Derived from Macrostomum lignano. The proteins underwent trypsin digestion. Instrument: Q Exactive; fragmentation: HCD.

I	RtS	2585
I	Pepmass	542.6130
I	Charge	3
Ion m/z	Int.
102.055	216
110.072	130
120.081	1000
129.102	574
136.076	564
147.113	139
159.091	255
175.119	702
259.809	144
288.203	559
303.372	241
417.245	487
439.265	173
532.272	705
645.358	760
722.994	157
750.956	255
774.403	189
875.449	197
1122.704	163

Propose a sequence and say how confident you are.
  KLNM[Oxidation]FTTELDELR (confidence 99%)

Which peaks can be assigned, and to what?
y1	175.119
y2	288.203
y3	417.245
y4	532.272
y5	645.358
y6	774.403
y7	875.449
b4-CH4SO	439.265
imm. E	102.055
imm. F	120.081